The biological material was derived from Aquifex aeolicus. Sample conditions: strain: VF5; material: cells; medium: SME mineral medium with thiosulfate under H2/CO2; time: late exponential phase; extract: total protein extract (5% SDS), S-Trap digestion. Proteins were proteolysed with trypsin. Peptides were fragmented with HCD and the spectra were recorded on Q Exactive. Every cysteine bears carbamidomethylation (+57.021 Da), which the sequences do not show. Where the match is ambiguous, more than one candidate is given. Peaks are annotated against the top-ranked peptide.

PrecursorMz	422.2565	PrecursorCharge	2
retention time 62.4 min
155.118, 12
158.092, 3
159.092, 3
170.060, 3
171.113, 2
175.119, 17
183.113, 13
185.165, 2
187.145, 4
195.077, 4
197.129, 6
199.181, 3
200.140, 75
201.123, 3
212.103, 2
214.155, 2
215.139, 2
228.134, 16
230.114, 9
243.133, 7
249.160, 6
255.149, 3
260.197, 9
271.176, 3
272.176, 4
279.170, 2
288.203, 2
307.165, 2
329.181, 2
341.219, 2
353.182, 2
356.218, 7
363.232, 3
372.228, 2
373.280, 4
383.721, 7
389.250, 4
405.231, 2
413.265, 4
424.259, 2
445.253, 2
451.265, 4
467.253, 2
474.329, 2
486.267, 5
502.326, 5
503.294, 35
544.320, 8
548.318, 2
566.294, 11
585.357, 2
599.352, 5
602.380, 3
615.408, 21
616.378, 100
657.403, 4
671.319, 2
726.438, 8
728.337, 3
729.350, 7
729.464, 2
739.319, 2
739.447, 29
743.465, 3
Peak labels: 158.09 y1-NH3, 175.12 y1, 187.15 internal-TL-CO, 197.13 internal-TL-H2O, 200.14 a2, 215.14 internal-TL, 228.13 b2, 271.18 y2-NH3, 288.20 y2, 329.18 internal-INT, 341.22 b3, 372.23 y3-NH3, 389.25 y3, 486.27 y4-NH3, 503.29 y4, 599.35 y5-NH3, 616.38 y5, 729.46 y6
Peptide call: NIINTLR
Probability correct: 99%
Mods: none
Chemical formula: C36H66N12O11
Precursor error: +1.2 ppm
Explained intensity: 55%
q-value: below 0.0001
Protein's organism: Aquifex aeolicus
Neutral mass: 842.498 Da